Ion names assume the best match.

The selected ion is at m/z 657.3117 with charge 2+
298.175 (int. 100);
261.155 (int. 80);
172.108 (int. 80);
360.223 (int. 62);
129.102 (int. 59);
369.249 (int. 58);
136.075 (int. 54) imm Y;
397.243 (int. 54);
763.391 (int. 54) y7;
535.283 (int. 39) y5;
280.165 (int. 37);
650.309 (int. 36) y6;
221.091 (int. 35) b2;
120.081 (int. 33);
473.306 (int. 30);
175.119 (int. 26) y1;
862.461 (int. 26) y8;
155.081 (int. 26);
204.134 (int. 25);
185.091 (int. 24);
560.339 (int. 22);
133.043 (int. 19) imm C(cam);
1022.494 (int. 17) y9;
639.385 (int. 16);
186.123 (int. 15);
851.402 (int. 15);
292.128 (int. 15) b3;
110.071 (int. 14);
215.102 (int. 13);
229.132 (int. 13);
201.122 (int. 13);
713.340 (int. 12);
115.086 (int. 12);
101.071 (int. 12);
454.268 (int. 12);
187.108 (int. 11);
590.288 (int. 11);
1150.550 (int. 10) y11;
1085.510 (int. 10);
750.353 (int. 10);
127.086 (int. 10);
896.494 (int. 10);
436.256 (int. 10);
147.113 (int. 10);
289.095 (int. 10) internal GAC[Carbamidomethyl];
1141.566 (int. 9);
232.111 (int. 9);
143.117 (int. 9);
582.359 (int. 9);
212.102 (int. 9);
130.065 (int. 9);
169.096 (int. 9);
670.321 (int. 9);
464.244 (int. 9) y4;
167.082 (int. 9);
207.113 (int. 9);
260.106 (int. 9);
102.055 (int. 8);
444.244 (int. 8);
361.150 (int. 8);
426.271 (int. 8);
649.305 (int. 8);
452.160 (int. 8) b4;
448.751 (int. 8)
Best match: YGAC[Carbamidomethyl]VIDASTTR
Est. probability: 99%
Elemental formula: C54H88N16O20S
Mass error: +0.5 ppm
From protein: Cell surface protein (PHATRDRAFT_52498, B7G9B2)
Protein positions: 135-146
Species: Phaeodactylum tricornutum
Residues whose order the peaks leave open: S9-T11

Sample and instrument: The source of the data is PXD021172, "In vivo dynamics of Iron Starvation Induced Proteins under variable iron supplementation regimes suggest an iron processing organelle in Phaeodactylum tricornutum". The material is from Phaeodactylum tricornutum. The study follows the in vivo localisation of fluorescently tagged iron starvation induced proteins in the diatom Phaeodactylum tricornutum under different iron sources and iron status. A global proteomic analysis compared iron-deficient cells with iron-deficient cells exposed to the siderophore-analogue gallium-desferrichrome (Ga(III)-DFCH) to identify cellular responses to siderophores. The sample: material: cells. Protein digestion was performed with trypsin. The experiment used Q Exactive Plus as its mass spectrometer.